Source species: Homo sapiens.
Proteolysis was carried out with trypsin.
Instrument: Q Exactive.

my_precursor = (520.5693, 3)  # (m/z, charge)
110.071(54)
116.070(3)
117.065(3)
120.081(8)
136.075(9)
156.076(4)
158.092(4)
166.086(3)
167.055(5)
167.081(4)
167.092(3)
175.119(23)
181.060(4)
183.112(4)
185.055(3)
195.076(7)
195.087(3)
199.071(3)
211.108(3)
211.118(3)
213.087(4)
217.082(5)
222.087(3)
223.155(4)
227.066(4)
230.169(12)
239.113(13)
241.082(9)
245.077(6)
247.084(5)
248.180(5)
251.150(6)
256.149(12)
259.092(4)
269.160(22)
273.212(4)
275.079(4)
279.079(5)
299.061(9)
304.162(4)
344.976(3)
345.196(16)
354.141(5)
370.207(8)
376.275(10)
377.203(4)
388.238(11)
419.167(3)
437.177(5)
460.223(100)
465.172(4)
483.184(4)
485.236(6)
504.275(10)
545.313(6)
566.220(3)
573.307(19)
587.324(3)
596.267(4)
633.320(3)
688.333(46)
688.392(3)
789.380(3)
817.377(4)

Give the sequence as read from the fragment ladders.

The precursor is at m/z 520.5693, its charge is 3+, and its neutral mass is 1558.686 Da.

y ions: C-terminus first, starting mass water plus a proton (19.018):
y2 269.160: +250.142 = possibly H + L/I
y3 370.207: +101.047 = T
y4 485.236: +115.029 = D
Last y -> MH+ (whole peptide): 1074.46 = an unresolved gap

The b ions, taken from the N-terminus, build up from a proton (1.007):
b1 345.196: +344.189 = D with the terminal +229.16
b2 460.223: +115.027 = D
b3 573.307: +113.084 = L/I
b4 688.333: +115.026 = D
b5 817.377: +129.044 = E

From b 817.377, y 485.236 and the neutral mass: 258.09 = maybe E + E

From these steps alone: [TMT6plex]-DDLDE<258.09>DT<250.142>. I and L are not distinguished.

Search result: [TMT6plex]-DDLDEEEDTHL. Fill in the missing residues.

Gap 258.09 -> EE (258.085)
Gap 250.142 -> HL (250.143)
The whole peptide comes to 1558.684 Da, against 1558.686 measured.

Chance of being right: 99%
Annotated peaks: 460.223 (b2), 110.071 (Imm-H), 688.333 (b4), 269.160 (y2), 573.307 (b3), 345.196 (b1), 239.113 (internal-TH), 230.169 (whole tag), 241.082 (internal-EE-H2O), 370.207 (y3), 251.150 (y2-H2O), 245.077 (internal-DE), 545.313 (a3), 485.236 (y4), 354.141 (internal-DTH), 217.082 (internal-DT), 817.377 (b5), 596.267 (y5-H2O), 259.092 (internal-EE), 483.184 (internal-EDTH), 227.066 (internal-DE-H2O), 211.118 (internal-TH-CO), 789.380 (a5), 199.071 (internal-DT-H2O)